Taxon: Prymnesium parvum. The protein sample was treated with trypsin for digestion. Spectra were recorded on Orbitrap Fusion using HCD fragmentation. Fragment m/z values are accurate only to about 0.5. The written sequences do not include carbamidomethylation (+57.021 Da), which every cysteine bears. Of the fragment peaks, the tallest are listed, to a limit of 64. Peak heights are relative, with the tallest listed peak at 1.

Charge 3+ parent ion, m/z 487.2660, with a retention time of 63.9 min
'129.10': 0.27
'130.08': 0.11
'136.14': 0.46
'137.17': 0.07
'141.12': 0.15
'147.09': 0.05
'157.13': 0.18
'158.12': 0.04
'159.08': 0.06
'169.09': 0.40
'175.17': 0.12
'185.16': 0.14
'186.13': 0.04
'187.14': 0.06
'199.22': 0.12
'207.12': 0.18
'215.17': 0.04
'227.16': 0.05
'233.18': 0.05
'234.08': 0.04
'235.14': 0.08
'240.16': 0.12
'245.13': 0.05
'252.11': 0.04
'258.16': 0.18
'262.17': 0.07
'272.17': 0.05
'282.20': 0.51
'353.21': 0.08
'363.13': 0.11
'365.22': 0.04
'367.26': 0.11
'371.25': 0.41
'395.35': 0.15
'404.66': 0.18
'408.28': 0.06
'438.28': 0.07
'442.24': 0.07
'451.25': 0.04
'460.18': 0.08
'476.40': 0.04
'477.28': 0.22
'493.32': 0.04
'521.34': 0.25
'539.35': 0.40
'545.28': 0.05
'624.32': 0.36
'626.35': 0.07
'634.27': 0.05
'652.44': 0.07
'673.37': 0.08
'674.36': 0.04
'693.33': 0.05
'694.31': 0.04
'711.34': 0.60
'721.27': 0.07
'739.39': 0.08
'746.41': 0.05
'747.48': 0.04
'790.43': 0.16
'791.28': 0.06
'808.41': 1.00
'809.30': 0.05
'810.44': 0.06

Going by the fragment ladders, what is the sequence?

Precursor (3+) at m/z 487.2660: neutral mass 1458.776 Da.

Take water plus a proton (19.018) as the start and read the y series from the C-terminus:
y1 175.17: +156.15 = R
y2 262.17: +87.00 = S
y3 363.13: +100.96 = T
y4 477.28: +114.15 = N
y5 624.32: +147.04 = F
y6 711.34: +87.02 = S
y7 808.41: +97.07 = P
The gap from the last y ion to the whole peptide (MH+) is 651.37, which corresponds to residues not identified by this step

Take a proton (1.007) as the start and read the b series from the N-terminus:
b2 258.16: +257.15 = a gap (could be A + W, or C(+57.02) + P, or E + K/Q, or R + T, in either order)
b? 539.35: +281.19 = residues not identified by this step
b? 652.44: +113.09 = L/I

These steps get as far as [257.15][281.19]LPSFNTSR, leaving the gaps open. Read L as L or I.

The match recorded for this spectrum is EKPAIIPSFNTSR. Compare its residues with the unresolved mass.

257.15 Da is EK, whose residues add up to 257.138.
281.19 Da is PAI, whose residues add up to 281.174.
The whole peptide comes to 1458.783 Da, against 1458.776 measured.

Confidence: firm
Interpreted peaks:
y7+	808.41
y6+	711.34
b5+	539.35
y5+	624.32
b5-H2O+	521.34
y4+	477.28
b2+	258.16
y7++	404.66
y1-H2O+	157.13
y7-H2O+	790.43
y1+	175.17
b2-H2O+	240.16
y3+	363.13
y4-NH3+	460.18
y2+	262.17
b6+	652.44
b4-H2O+	408.28
y7-H2O+ 13C	791.28
y7+ 13C	809.30
y6-H2O+	693.33
y2-NH3+	245.13